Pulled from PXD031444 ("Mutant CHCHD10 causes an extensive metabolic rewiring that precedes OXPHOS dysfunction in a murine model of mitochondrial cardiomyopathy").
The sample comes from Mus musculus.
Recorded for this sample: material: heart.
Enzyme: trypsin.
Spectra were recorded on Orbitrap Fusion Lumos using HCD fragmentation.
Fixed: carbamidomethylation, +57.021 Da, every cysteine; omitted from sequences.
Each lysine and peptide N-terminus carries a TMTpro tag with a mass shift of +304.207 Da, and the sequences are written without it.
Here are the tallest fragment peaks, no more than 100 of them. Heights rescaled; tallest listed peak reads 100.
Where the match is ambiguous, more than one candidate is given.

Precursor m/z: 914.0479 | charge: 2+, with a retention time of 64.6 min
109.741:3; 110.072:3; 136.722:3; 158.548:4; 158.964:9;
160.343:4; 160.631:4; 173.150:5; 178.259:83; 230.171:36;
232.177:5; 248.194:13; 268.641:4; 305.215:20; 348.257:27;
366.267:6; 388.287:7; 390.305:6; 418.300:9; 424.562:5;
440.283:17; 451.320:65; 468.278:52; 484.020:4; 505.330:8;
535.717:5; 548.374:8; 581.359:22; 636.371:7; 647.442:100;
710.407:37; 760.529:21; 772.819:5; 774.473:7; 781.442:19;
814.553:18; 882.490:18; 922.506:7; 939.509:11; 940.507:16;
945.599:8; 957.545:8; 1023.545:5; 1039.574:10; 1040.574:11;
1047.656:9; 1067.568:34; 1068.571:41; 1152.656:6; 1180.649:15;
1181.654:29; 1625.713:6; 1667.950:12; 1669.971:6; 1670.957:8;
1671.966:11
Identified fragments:
* 305.215 = tag ion
* 440.283 = a1
* 451.320 = y1
* 468.278 = b1
* 581.359 = b2
* 647.442 = y3
* 710.407 = b3
* 760.529 = y4
* 781.442 = b4
* 882.490 = b5
* 939.509 = b6
* 945.599 = y6
* 1039.574 = a7
* 1040.574 = a7 iso1
* 1067.568 = b7
* 1068.571 = b7 iso1
* 1152.656 = a8
* 1180.649 = b8
Proposed peptide: YLEATGQLPVK
Confidence: high, 99%
Close rivals: none
Modifications: only the fixed ones | Calculated monoisotopic mass: 1826.0799 Da | Precursor mass error: +0.7 ppm | Matched intensity: 55% | Cleavages seen: 9 of 10 | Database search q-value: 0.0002 | From protein: Elongation factor G, mitochondrial (Gfm1, Q8K0D5) | Location: 735-745 | Protein's organism: Mus musculus